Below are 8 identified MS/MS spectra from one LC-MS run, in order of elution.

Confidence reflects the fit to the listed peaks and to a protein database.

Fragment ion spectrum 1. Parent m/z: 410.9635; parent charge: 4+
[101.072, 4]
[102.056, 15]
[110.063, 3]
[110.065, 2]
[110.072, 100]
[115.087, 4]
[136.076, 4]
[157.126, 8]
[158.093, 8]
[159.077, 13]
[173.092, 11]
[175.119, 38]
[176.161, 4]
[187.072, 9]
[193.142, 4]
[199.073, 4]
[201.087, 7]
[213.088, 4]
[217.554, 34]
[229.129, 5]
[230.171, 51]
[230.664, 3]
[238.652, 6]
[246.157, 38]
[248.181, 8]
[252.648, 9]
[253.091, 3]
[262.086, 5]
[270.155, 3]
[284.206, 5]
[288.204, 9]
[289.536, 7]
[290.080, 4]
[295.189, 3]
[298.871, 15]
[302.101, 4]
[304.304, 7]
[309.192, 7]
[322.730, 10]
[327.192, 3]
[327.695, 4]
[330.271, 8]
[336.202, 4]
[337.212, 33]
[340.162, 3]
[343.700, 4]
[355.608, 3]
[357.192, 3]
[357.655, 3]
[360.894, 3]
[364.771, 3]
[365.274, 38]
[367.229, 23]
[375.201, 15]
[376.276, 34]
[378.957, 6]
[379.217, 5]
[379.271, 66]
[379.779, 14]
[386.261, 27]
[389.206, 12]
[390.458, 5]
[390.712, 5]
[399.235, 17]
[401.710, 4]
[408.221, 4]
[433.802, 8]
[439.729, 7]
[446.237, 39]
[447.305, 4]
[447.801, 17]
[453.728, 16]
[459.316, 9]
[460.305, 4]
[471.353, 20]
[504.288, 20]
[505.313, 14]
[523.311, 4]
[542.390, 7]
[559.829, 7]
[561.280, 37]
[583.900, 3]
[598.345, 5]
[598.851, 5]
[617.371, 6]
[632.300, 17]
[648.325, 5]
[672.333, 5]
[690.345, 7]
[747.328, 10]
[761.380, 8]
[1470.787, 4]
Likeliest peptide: (tmt)-HHLC(cam)EPDM(ox)K(tmt)
Assignment confidence: confident, 99%
Matched peaks: y1 376.276; y2 523.311; b1 367.229; b2 504.288; b2++ 252.648; b3 617.371; b3++ 309.192; b4++ 389.206; b5++ 453.728; y2-CH4SO 459.316; Imm-E 102.056; Imm-H 110.072; tag ion 230.171

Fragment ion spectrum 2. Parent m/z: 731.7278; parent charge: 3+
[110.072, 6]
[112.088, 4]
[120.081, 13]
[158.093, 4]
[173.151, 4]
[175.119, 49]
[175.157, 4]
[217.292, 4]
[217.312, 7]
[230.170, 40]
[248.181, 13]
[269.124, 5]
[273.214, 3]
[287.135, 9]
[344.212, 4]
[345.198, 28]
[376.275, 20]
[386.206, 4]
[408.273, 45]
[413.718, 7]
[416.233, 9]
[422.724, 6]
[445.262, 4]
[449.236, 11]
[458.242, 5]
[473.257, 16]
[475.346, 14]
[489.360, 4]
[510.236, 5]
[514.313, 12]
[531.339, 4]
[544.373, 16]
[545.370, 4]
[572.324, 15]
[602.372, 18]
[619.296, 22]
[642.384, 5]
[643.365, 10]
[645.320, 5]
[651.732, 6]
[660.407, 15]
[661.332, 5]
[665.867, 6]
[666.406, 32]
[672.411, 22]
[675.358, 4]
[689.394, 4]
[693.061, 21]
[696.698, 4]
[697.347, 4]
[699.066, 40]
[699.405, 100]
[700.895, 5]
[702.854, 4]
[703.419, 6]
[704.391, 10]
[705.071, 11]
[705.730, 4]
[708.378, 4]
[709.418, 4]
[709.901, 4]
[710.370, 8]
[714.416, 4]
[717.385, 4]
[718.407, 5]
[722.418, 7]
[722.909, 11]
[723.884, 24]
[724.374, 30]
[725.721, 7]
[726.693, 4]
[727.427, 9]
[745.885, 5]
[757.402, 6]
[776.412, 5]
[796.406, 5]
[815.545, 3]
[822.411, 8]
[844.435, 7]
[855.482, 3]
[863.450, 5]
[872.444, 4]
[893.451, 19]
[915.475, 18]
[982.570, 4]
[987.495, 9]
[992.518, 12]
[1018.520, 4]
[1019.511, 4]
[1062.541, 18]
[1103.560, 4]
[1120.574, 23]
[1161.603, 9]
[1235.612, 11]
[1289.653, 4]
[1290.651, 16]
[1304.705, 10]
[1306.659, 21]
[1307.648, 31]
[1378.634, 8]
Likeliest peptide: (tmt)-K(tmt)LDPDTSDC(cam)TPEK(tmt)
Assignment confidence: probable, 90%
Matched peaks: y1 376.275; y3 602.372; y4 703.419; y5 863.450; y10 1378.634; b3 815.545; b3++ 408.273; b5++ 514.313; b8++ 665.867; b9++ 745.885; b10++ 796.406; precursor-H2O+++ 725.721; tag ion 230.170

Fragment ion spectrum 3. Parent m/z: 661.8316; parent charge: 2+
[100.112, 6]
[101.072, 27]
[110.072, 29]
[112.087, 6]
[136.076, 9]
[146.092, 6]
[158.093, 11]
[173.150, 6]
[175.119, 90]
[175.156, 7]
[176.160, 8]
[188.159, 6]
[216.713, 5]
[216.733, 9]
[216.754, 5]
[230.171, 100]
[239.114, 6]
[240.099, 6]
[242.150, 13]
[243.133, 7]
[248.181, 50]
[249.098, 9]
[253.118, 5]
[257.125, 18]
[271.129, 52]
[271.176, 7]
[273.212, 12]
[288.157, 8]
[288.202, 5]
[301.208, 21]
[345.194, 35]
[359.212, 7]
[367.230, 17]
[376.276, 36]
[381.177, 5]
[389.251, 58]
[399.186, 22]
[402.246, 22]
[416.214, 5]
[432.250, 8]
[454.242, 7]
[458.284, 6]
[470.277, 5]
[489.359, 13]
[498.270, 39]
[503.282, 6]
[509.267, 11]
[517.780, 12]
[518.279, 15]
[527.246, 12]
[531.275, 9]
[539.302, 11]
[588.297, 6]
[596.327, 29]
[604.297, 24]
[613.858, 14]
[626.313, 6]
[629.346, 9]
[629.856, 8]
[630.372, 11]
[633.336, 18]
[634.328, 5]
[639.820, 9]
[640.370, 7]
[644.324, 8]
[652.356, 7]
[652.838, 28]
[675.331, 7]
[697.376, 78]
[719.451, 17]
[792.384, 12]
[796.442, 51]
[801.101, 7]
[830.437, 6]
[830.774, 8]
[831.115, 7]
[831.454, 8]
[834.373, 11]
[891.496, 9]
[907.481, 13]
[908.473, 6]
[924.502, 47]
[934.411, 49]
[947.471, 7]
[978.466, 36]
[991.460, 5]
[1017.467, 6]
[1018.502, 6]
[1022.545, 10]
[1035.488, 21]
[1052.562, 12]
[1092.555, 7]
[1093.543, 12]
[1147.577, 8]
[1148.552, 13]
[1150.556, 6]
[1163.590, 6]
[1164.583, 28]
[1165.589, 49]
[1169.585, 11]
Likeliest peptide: (tmt)-DWGSGSDTLR
Assignment confidence: confident, 99%
Matched peaks: y1 175.119; y2 288.202; y3 389.251; y8 792.384; y9 978.466; b1 345.194; b2 531.275; b3 588.297; b4 675.331; b7 934.411; b9 1148.552; y1-NH3 158.093; y2-NH3 271.176; a2 503.282; Imm-R-NH3 112.087; tag ion 230.171
Probable co-eluting peptide: (tmt)-AMGDTEIK(tmt)/2 at m/z 661.87, with y1 376.276; b2 432.250; y2 489.359; b4 604.297; y4 719.451; y6 891.496; b7 947.471; y7 1022.545

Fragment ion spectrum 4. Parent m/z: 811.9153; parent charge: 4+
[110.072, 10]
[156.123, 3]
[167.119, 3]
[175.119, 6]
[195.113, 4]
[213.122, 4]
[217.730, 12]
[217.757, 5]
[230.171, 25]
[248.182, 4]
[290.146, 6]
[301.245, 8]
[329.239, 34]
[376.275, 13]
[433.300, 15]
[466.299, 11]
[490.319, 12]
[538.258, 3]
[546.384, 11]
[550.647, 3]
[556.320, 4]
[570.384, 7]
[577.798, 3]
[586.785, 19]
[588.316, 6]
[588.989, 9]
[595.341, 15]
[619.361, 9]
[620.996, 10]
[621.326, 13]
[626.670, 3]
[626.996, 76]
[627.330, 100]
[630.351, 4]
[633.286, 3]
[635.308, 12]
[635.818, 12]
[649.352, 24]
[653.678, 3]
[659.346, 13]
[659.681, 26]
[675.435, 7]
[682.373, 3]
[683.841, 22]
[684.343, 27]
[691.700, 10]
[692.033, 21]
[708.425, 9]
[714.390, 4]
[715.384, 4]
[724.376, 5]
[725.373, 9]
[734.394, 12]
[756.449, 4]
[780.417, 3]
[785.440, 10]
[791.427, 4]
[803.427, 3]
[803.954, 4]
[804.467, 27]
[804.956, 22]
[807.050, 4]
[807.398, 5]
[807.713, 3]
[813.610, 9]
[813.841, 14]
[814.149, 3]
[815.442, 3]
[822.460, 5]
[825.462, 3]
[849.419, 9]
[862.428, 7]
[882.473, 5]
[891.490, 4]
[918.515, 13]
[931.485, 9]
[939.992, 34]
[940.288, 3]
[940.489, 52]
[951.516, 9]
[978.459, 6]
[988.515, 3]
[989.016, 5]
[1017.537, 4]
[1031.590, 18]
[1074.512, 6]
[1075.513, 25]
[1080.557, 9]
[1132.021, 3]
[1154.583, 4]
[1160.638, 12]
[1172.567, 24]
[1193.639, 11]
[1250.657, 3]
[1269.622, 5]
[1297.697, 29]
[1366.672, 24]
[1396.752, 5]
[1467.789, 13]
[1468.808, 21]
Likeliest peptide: (tmt)-VIQWC(cam)THHK(tmt)DDPPPPEDDENK(tmt)
Assignment confidence: confident, 99%
Matched peaks: y1 376.275; y2 490.319; y3 619.361; y4 734.394; y5 849.419; y6 978.459; y7 1075.513; y7++ 538.258; y8 1172.567; y8++ 586.785; y9 1269.622; y9++ 635.308; y10 1366.672; y10++ 683.841; b1 329.239; b3 570.384; b4 756.449; b6 1017.537; b7 1154.583; b7++ 577.798; b10++ 882.473; b11++ 939.992; b11+++ 626.996; b12++ 988.515; b12+++ 659.346; b13+++ 691.700; b11-NH3++ 931.485; a1 301.245; precursor-H2O++++ 807.398; int. K(tmt)DD 588.316; int. PPPPED 633.286; Imm-H 110.072; tag ion 230.171; b11+++ isotope 627.330; b12+++ isotope 659.681; y10++ isotope 684.343; b13+++ isotope 692.033; b11++ isotope 940.489; b12++ isotope 989.016

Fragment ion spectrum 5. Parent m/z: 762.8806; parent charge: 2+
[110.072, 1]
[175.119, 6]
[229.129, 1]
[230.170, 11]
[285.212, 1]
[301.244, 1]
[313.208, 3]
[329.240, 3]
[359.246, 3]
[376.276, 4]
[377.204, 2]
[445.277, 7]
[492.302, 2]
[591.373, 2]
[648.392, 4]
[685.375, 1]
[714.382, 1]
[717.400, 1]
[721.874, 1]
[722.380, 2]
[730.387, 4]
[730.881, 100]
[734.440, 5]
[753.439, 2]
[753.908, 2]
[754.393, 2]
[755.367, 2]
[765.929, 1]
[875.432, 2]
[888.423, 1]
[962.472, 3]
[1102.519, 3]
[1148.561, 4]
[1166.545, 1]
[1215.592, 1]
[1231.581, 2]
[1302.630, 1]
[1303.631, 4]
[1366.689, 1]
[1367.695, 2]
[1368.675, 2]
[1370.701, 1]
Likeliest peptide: (tmt)-M(ox)WSQC(cam)VELAR
Assignment confidence: probable, 90%
Matched peaks: y1 175.119; y3 359.246; y7 875.432; y8 962.472; y9 1148.561; b1 377.204; y2-NH3 229.129; b4-CH4SO 714.382; b7-CH4SO 1102.519; precursor-CH4SO++ 730.881; tag ion 230.170

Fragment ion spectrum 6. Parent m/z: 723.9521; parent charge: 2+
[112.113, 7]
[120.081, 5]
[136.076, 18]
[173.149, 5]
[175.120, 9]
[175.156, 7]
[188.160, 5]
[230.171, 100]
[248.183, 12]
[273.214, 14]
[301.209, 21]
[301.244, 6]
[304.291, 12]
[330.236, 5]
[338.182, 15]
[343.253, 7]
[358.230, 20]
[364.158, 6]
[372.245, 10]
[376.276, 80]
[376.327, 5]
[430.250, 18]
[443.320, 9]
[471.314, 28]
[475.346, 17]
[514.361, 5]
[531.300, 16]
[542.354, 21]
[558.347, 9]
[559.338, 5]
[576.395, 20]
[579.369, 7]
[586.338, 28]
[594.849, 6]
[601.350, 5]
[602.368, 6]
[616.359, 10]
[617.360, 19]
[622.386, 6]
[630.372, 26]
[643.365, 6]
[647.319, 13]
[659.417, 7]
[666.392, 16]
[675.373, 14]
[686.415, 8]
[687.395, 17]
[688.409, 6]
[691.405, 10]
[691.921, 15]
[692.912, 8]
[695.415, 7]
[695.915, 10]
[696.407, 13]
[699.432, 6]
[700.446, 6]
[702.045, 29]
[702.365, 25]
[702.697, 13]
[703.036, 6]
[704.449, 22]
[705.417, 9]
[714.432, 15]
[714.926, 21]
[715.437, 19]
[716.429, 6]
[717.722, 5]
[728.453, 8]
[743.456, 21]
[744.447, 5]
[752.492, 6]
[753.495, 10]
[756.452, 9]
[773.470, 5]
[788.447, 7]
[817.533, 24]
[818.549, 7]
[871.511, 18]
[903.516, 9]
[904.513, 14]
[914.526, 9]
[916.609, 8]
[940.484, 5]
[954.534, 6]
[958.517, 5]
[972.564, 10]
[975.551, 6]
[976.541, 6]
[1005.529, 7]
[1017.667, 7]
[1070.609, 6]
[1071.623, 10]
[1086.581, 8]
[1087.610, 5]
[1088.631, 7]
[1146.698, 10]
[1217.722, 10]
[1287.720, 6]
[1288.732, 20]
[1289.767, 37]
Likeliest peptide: (tmt)-AETVIQTVK(tmt)
Assignment confidence: confident, 99%
Matched peaks: y1 376.276; y2 475.346; y3 576.395; y4 704.449; y5 817.533; y6 916.609; y7 1017.667; y8 1146.698; b1 301.209; b2 430.250; b3 531.300; b4 630.372; b5 743.456; b6 871.511; b7 972.564; b8 1071.623; b7-H2O 954.534; a1 273.214; precursor-NH3++ 715.437; tag ion 230.171

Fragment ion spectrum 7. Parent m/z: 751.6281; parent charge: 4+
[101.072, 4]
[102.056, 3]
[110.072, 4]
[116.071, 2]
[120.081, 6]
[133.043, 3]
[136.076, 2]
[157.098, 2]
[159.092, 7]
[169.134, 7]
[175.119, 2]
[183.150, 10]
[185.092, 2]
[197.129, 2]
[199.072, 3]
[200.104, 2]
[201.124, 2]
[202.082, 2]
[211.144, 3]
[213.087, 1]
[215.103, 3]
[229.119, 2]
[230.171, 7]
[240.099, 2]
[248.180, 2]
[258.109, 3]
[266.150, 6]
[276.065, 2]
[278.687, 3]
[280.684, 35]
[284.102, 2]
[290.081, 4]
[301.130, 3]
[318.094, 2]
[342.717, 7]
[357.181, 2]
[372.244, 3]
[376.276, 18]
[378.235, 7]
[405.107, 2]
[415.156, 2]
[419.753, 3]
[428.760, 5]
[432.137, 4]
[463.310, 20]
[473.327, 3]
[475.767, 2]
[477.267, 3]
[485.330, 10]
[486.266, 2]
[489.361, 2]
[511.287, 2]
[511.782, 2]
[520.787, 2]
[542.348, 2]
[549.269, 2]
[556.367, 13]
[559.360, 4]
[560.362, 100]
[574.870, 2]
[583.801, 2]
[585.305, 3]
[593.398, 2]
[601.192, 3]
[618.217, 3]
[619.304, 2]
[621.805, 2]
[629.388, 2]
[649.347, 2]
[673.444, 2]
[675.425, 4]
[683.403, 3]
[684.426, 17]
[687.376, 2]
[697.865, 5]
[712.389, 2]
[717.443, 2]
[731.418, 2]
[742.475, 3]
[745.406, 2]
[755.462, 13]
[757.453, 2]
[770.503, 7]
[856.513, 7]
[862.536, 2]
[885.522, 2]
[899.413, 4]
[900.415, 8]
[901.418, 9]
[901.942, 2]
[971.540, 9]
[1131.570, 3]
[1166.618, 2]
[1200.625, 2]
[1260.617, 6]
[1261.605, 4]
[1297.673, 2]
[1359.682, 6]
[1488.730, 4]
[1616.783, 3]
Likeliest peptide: (tmt)-AALAQATDC(cam)EVEQWNSDDPIPSK(tmt)
Assignment confidence: confident, 99%
Matched peaks: y1 376.276; y2 463.310; y3 560.362; y3++ 280.684; y4 673.444; y5 770.503; y6 885.522; b2 372.244; b3 485.330; b4 556.367; b5 684.426; b6 755.462; b7 856.513; b8 971.540; b9 1131.570; b10 1260.617; b11 1359.682; b12 1488.730; b13 1616.783; y3-H2O 542.348; int. PS-CO 157.098; int. PI-CO 183.150; int. PS 185.092; int. AQ 200.104; int. EV-CO 201.124; int. NS 202.082; int. PI 211.144; int. DP 213.087; int. EV 229.119; int. EQ-H2O 240.099; int. EQ 258.109; int. DC(cam) 276.065; int. C(cam)E 290.081; int. WN 301.130; int. SDD 318.094; int. VEQ 357.181; int. DC(cam)E 405.107; int. NSDD 432.137; Imm-Q 101.072; Imm-E 102.056; Imm-C(cam) 133.043; Imm-W 159.092; tag ion 230.171

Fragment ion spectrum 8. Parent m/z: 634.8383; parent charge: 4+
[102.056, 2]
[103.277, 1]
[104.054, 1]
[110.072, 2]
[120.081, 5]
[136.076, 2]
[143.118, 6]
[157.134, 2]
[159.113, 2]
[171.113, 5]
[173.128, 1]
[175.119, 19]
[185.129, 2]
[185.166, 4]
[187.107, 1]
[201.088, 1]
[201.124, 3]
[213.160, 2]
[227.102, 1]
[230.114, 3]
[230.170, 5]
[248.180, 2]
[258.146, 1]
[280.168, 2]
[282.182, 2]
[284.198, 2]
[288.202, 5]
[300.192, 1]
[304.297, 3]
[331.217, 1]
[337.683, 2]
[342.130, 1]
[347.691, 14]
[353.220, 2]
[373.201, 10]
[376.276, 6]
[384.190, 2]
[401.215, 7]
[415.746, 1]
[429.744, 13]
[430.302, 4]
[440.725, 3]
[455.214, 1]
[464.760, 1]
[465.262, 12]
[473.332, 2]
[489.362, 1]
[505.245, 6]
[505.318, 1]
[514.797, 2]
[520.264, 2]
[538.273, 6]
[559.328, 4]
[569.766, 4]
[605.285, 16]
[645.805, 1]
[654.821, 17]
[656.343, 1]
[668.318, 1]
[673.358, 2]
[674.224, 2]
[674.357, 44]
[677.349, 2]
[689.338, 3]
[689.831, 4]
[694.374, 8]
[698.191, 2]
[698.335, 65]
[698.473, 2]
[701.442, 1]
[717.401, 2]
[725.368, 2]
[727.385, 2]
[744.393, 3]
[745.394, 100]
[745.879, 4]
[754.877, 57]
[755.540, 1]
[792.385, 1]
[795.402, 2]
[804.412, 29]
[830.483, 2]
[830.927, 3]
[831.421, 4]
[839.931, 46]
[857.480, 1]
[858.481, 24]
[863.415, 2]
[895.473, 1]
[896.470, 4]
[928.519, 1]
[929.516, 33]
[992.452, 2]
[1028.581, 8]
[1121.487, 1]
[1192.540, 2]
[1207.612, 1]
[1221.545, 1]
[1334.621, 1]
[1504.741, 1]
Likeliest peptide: (tmt)-TVEDAIAVLSVAEEADRHPER
Assignment confidence: confident, 99%
Matched peaks: y1 175.119; y3 401.215; y4 538.273; y5 694.374; y5++ 347.691; y7++ 440.725; y8++ 505.245; y9++ 569.766; y10++ 605.285; y11++ 654.821; y12++ 698.335; y13++ 754.877; y14++ 804.412; y15++ 839.931; y16++ 896.470; b1 331.217; b3 559.328; b4 674.357; b5 745.394; b6 858.481; b7 929.516; b8 1028.581; y3-NH3 384.190; y4-H2O 520.264; y5-NH3 677.349; y7-NH3 863.415; y8-NH3 992.452; y10-NH3 1192.540; y13-H2O++ 745.879; y14-H2O++ 795.402; y15-H2O++ 830.927; y15-NH3++ 831.421; b4-H2O 656.343; b5-H2O 727.385; a5 717.401; a6 830.483; int. AV-CO 143.118; int. AI-CO 157.134; int. SV-CO 159.113; int. AV 171.113; int. LS-CO 173.128; int. AI 185.129; int. VL-CO 185.166; int. SV 187.107; int. AE 201.088; int. LS 201.124; int. VL 213.160; int. PE 227.102; int. SVA 258.146; int. VLS-H2O 282.182; int. IAV 284.198; int. VLS 300.192; Imm-E 102.056; Imm-H 110.072; tag ion 230.170

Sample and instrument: Derived from Rattus norvegicus. Recorded for this sample: material: adenohypophysis; multiplexed conditions: negative control and GnRH (gonadorelin) treated. Digestion enzyme: trypsin. Instrument used: Q Exactive HF. Fragmentation used: HCD.